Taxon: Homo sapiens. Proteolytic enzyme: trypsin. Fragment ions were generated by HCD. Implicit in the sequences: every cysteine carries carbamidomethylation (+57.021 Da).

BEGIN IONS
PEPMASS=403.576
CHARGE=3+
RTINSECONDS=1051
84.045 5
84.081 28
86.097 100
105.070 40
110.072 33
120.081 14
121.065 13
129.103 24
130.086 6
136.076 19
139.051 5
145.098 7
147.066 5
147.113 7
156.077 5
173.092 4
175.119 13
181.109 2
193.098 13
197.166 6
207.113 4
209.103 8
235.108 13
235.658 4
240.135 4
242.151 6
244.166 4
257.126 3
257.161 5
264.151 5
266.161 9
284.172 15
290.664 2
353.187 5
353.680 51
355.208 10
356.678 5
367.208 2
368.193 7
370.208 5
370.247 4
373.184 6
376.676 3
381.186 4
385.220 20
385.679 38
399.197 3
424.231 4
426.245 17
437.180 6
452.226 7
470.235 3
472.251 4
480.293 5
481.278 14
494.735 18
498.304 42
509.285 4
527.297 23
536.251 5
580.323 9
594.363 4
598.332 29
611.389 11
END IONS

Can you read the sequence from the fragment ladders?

The precursor sits at m/z 403.576 with charge 3+, so the neutral mass is 1207.706 Da.

Take water plus a proton (19.018) as the start and read the y series from the C-terminus:
y1 147.113: +128.095 = K
y2 284.172: +137.059 = H
y3 355.208: +71.036 = A
y4 426.245: +71.037 = A
y5 527.297: +101.052 = T
y6 598.332: +71.035 = A
From the last y ion to the whole peptide (MH+): 610.38 = an unassigned stretch

b series, N-terminal residue first, counted from a proton (1.007):
b2 257.161: +256.154 = a mass that would fit K + Q
b3 385.220: +128.059 = Q
b4 498.304: +113.084 = L/I
b5 611.389: +113.085 = L/I

What the steps support is [256.154]QLLATAAHK; they leave the rest open. L is written for L/I.

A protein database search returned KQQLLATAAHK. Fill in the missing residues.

- KQ: calculated 256.154, observed 256.154
Calculated mass 1207.704 Da; observed 1207.706 Da.

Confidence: 99%
Peak annotations: 147.113: y1, 284.172: y2, 355.208: y3, 426.245: y4, 527.297: y5, 264.151: y5++, 598.332: y6, 257.161: b2, 385.220: b3, 498.304: b4, 611.389: b5, 129.103: y1-H2O, 130.086: y1-NH3, 266.161: y2-H2O, 509.285: y5-H2O, 580.323: y6-H2O, 290.664: y6-H2O++, 240.135: b2-NH3, 120.081: b2-H2O++, 367.208: b3-H2O, 368.193: b3-NH3, 480.293: b4-H2O, 481.278: b4-NH3, 594.363: b5-NH3, 145.098: int(AT-CO), 173.092: int(AT), 181.109: int(AH-CO), 209.103: int(AH), 242.151: int(QL), 257.126: int(QQ), 370.208: int(QQL), 381.186: int(TAAH), 84.045: imm Q-NH3, 84.081: imm K-NH3, 86.097: imm L/I, 110.072: imm H